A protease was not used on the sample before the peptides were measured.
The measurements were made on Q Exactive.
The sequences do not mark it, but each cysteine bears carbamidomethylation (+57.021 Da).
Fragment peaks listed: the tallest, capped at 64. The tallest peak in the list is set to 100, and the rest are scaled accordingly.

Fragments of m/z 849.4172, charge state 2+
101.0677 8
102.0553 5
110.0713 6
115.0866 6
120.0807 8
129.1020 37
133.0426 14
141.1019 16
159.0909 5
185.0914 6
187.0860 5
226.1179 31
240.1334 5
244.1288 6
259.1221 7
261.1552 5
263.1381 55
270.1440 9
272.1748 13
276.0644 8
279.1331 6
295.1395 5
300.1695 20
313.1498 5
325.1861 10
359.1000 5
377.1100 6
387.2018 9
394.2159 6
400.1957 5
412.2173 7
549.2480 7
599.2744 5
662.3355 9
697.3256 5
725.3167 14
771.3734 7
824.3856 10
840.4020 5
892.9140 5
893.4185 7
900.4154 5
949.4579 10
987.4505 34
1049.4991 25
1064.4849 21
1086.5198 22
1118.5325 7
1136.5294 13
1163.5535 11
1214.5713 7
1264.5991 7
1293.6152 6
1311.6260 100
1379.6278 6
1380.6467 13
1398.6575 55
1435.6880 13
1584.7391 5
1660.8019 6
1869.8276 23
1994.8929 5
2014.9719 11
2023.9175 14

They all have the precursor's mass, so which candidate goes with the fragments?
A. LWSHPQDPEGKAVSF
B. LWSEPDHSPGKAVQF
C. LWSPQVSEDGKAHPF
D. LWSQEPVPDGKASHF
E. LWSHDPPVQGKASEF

C, sequence LWSPQVSEDGKAHPF.

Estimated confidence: high, 99%
Identified fragments:
mz,ion
263.1381,y2
400.1957,y3
771.3734,y7
900.4154,y8
987.4505,y9
1086.5198,y10
1214.5713,y11
1311.6260,y12
1398.6575,y13
1584.7391,y14
300.1695,b2
387.2018,b3
1435.6880,b13
599.2744,y11-NH3++
1293.6152,y12-H2O
1380.6467,y13-H2O
272.1748,a2
840.4020,p-H2O++
185.0914,SP internal
226.1179,PQ internal
295.1395,SPQ-H2O internal
313.1498,SPQ internal
325.1861,PQV internal
394.2159,GKAH internal
412.2173,SPQV internal
102.0553,imm E
110.0713,imm H
120.0807,imm F
159.0909,imm W